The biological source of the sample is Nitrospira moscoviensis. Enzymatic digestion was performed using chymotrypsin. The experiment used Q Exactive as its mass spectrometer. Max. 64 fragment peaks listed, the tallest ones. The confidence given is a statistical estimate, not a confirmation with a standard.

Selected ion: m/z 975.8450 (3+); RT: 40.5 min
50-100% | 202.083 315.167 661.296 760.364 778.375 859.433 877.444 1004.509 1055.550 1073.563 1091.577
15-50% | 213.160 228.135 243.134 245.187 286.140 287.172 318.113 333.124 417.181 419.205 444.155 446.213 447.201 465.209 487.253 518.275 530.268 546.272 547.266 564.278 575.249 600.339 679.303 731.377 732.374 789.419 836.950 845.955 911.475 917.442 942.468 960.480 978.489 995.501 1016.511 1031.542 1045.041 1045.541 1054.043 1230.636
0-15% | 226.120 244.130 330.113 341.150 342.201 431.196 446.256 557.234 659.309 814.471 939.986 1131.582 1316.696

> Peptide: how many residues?
The peptide has 28 residues.

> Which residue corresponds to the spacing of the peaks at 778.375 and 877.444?
With a residue mass of 99.068, valine (V) matches the gap of 99.069.

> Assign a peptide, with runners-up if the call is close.
EPTHVDVVTLKDGSVIMGEVIEMSGGLL
Estimated probability: 0.90

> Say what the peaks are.
y2 = 245.187 | y5 = 446.256 | b4 = 465.209 | b5 = 564.278 | b6 = 679.303 | b7 = 778.375 | b8 = 877.444 | b9 = 978.489 | b10 = 1091.577 | b15++ = 789.419 | b16++ = 845.955 | b17++ = 911.475 | b18++ = 939.986 | b19++ = 1004.509 | b20++ = 1054.043 | b4-H2O = 447.201 | b5-H2O = 546.272 | b6-H2O = 661.296 | b7-H2O = 760.364 | b8-H2O = 859.433 | b9-H2O = 960.480 | b10-H2O = 1073.563 | b12-H2O = 1316.696 | b16-H2O++ = 836.950 | b19-H2O++ = 995.501 | b20-H2O++ = 1045.041 | int. SGG = 202.083 | int. VI = 213.160 | int. GGL = 228.135 | int. IE = 243.134 | int. KD = 244.130 | int. GEV = 286.140 | int. SGGL = 315.167 | int. MGE = 318.113 | int. MSGG = 333.124 | int. EVI = 342.201 | int. MGEV = 417.181 | int. IMGE = 431.196 | b20-H2O++ isotope = 1045.541

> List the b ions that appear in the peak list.
b4, b5, b6, b7, b8, b9, b10, b15, b16, b17, b18, b19 and b20.

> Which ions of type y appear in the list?
y2 and y5.

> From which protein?
DUF481 domain-containing protein (NITMOv2_0200, A0A0K2G6T4), residues 23 to 50.

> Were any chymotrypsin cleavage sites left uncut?
Number missed: 2, directly after L10 and L27.